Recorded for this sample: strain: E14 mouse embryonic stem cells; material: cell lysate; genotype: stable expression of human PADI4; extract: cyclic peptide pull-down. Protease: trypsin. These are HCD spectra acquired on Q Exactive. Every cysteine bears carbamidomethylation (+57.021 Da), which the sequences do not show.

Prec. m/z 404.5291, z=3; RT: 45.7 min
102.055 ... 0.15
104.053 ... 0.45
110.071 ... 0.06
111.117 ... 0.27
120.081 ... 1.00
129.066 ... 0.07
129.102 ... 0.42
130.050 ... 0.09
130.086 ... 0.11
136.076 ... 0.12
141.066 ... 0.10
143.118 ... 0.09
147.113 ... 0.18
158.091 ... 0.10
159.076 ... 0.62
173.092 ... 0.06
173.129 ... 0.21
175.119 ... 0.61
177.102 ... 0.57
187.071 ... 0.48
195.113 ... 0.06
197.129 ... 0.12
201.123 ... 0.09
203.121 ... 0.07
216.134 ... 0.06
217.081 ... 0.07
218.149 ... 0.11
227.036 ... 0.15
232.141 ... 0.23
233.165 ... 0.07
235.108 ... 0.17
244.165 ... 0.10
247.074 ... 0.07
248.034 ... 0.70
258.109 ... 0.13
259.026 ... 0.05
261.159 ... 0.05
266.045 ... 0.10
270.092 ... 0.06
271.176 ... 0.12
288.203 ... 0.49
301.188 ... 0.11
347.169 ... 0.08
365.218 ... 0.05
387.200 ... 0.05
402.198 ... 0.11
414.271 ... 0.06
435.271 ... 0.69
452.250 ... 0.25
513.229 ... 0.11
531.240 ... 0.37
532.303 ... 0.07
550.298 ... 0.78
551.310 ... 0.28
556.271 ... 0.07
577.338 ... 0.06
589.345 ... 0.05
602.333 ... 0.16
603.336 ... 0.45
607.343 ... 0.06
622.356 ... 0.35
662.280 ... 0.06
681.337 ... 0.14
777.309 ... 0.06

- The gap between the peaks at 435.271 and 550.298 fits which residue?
  Gap 115.027: aspartate (D), residue mass 115.027.

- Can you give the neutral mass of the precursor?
  1210.565 Da, from (m/z − 1.00728) × 3.

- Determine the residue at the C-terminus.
  Arginine, i.e. R.

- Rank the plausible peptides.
  KSEGEMDFLR (confidence 99%)

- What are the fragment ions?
  102.06 is Imm-E, 104.05 is Imm-M, 120.08 is Imm-F, 158.09 is y(1)-NH3, 173.09 is b(3)++, 175.12 is y(1), 216.13 is b(2), 271.18 is y(2)-NH3, 288.20 is y(2), 402.20 is b(4), 435.27 is y(3), 513.23 is b(5)-H2O, 531.24 is b(5), 550.30 is y(4), 662.28 is b(6), 681.34 is y(5), 777.31 is b(7)

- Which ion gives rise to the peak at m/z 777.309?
  The peak at m/z 777.309 comes from b(7), that is, the first 7 residues (KSEGEMD), charge 1+.